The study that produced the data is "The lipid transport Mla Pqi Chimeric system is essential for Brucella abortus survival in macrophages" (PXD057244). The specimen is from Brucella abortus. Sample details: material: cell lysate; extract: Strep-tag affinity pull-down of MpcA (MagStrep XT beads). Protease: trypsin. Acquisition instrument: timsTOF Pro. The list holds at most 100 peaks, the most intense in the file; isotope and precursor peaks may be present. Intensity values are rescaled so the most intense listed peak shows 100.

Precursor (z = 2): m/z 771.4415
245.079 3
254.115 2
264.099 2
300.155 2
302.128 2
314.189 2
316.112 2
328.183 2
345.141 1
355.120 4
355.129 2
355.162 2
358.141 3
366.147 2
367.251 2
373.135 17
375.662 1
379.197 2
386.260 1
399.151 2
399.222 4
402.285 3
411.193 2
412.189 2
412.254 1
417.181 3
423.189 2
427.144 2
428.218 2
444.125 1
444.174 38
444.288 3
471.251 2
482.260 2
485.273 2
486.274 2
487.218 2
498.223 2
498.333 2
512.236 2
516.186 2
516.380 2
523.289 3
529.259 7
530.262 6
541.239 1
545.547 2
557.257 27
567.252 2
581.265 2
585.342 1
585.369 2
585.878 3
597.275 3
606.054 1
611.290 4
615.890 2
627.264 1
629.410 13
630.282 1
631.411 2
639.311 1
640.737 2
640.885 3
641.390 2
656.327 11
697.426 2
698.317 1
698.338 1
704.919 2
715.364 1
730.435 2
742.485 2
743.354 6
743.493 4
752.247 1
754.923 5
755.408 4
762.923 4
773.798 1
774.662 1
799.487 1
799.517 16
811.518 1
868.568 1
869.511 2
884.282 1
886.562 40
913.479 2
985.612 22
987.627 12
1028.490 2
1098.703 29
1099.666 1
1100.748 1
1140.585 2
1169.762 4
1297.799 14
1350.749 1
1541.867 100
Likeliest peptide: DEQALVSGINIVKR
P(correct): 99%
PTMs: none
Chemical formula: C66H116N20O22
Calculated monoisotopic mass: 1540.8573 Da
Bonds covered: 9 of 13
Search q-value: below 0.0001
Protein match: Large ribosomal subunit protein uL24 (rplX, Q57CR9)
Taxon: Brucella abortus
Labelled peaks:
402.285  y3
629.410  y5
742.485  y6
799.517  y7
886.562  y8
985.612  y9
1098.703  y10
1169.762  y11
585.369  y11++
1297.799  y12
245.079  b2
373.135  b3
444.174  b4
557.257  b5
656.327  b6
743.354  b7
913.479  b9
1140.585  b11
498.333  y4-NH3
869.511  y8-NH3
640.885  y12-NH3++
704.919  y13-H2O++
355.129  b3-H2O
427.144  b4-NH3
639.311  b6-NH3
1350.749  b13-NH3
345.141  a3
529.259  a5
715.364  a7
762.923  precursor-NH3++
1541.867  precursor
412.254  int QALV
641.390  y12-NH3++ M+1